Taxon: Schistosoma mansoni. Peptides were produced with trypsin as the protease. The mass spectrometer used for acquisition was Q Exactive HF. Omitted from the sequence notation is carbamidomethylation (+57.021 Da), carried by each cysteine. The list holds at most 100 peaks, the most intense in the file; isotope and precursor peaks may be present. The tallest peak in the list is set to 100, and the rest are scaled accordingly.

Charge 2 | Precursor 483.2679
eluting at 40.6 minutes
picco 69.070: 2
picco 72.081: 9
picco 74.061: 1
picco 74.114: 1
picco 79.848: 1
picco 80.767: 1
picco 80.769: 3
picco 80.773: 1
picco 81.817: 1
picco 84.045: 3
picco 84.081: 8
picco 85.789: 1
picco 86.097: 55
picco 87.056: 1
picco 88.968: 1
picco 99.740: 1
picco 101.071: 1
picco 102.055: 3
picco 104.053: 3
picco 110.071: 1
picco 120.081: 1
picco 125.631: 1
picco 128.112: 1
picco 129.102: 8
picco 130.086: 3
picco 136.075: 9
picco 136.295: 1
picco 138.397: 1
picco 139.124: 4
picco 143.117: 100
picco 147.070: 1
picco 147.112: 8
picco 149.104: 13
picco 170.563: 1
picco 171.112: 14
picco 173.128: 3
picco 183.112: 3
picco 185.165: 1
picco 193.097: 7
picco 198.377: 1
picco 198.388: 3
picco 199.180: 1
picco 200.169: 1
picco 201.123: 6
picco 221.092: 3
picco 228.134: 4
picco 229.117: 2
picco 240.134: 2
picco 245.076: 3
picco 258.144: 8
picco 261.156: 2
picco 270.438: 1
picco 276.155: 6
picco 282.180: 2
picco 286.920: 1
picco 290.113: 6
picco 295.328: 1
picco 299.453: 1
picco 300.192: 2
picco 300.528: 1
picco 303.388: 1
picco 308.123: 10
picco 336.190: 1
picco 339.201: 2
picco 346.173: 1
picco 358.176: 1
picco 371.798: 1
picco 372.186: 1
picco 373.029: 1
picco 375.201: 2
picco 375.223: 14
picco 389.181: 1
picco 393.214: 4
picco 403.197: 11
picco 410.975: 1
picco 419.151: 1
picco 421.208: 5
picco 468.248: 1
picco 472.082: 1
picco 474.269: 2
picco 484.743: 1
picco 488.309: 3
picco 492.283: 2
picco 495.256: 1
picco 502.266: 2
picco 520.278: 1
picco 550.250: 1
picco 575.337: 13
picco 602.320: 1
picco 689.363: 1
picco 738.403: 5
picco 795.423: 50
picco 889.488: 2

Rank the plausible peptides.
{"GIGYSIVEK": "99%"}

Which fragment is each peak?
y1 147.112
y2 276.155
y3 375.223
y4 488.309
y5 575.337
y6 738.403
y7 795.423
b2 171.112
b3 228.134
y1-H2O 129.102
y1-NH3 130.086
y2-H2O 258.144
a2 143.117
int SI-CO 173.128
int SI-H2O 183.112
int GY-CO 193.097
int SI 201.123
int GY 221.092
int VE 229.117
int SIV-H2O 282.180
int GYS-H2O 290.113
int SIV 300.192
int GYS 308.123
int IGYS 421.208
imm(V) 72.081
imm(E-H2O) 84.045
imm(K-NH3) 84.081
imm(L/I) 86.097
imm(E) 102.055
imm(Y) 136.075

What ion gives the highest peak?
The ion at m/z 143.117 is a2, corresponding to the first 2 residues (GI), charge 1+, minus CO.

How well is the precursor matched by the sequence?
Calculated m/z: 483.2687; error: -1.8 ppm.

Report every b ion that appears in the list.
b2 and b3.